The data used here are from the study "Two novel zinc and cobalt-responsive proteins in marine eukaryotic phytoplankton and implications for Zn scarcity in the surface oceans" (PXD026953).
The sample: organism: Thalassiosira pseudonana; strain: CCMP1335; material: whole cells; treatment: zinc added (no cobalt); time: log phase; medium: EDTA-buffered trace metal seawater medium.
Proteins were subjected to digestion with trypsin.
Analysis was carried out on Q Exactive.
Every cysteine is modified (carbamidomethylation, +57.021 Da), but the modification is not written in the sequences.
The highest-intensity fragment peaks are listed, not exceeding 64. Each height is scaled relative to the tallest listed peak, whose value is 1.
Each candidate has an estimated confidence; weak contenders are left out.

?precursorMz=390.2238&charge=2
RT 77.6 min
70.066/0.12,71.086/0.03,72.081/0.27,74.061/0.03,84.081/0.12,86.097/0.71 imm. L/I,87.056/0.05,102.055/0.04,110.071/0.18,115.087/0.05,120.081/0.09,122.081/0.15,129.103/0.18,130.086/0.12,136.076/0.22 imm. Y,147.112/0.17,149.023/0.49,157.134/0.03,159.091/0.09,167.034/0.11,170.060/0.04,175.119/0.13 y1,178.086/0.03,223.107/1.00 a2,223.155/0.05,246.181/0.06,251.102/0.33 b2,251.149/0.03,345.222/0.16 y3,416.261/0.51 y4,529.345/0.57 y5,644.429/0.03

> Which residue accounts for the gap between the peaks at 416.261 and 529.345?
The interval measures 113.084 and matches leucine or isoleucine (L/I), residue mass 113.084.

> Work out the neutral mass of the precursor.
Result 778.433 Da; calc: (m/z − 1.00728) × 2.

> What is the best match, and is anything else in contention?
SYIAGLR [confident]

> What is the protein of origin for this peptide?
Uncharacterized protein (THAPSDRAFT_3481, B8BXX2, Thalassiosira pseudonana), residues 27 to 33.

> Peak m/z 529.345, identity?
The peak at m/z 529.345 comes from y5, that is, the last 5 residues (IAGLR), charge 1+.

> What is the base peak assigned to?
Ion: a2. m/z: 223.107. Corresponds to the first 2 residues (SY), charge 1+, minus CO.

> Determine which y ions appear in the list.
y1, y3, y4 and y5.